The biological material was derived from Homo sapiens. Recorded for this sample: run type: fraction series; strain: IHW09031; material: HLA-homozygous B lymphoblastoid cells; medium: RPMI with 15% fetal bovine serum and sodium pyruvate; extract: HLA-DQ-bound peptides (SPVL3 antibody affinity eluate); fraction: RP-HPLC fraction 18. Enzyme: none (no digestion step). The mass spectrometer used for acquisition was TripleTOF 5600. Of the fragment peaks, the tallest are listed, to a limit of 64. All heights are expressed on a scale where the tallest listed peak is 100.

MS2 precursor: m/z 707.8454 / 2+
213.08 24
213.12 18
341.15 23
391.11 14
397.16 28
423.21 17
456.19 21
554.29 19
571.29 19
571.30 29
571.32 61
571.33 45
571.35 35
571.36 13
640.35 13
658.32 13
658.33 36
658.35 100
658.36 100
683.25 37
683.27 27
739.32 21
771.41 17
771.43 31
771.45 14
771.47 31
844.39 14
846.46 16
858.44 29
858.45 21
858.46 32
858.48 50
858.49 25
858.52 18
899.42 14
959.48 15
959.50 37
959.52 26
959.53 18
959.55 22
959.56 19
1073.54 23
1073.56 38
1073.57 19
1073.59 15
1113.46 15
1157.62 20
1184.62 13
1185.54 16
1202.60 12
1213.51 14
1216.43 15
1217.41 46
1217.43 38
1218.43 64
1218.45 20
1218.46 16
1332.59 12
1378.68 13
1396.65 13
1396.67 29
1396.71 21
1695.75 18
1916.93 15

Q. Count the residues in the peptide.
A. Number of residues: 13.

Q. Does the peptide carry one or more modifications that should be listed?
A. No, none to report.

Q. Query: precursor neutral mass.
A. The calculation (m/z − 1.00728) × 2 returns 1413.676 Da.

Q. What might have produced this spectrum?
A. DPENTSISPGREL
Estimated confidence: near certain

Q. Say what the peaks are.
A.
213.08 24 b2
213.12 18 n/a
341.15 23 internal PEN
391.11 14 n/a
397.16 28 n/a
423.21 17 n/a
456.19 21 n/a
554.29 19 y5-NH3
571.29 19 n/a
571.30 29 n/a
571.32 61 y5
571.33 45 n/a
571.35 35 n/a
571.36 13 n/a
640.35 13 y6-H2O
658.32 13 n/a
658.33 36 n/a
658.35 100 y6
658.36 100 n/a
683.25 37 n/a
683.27 27 n/a
739.32 21 b7-H2O
771.41 17 n/a
771.43 31 y7
771.45 14 n/a
771.47 31 n/a
844.39 14 b8
846.46 16 n/a
858.44 29 n/a
858.45 21 n/a
858.46 32 y8
858.48 50 n/a
858.49 25 n/a
858.52 18 n/a
899.42 14 n/a
959.48 15 n/a
959.50 37 n/a
959.52 26 y9
959.53 18 n/a
959.55 22 n/a
959.56 19 n/a
1073.54 23 n/a
1073.56 38 y10
1073.57 19 n/a
1073.59 15 n/a
1113.46 15 n/a
1157.62 20 n/a
1184.62 13 y11-H2O
1185.54 16 y11-NH3
1202.60 12 y11
1213.51 14 n/a
1216.43 15 n/a
1217.41 46 n/a
1217.43 38 n/a
1218.43 64 n/a
1218.45 20 n/a
1218.46 16 n/a
1332.59 12 n/a
1378.68 13 n/a
1396.65 13 n/a
1396.67 29 n/a
1396.71 21 n/a
1695.75 18 n/a
1916.93 15 n/a

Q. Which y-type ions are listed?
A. y5, y6, y7, y8, y9, y10 and y11.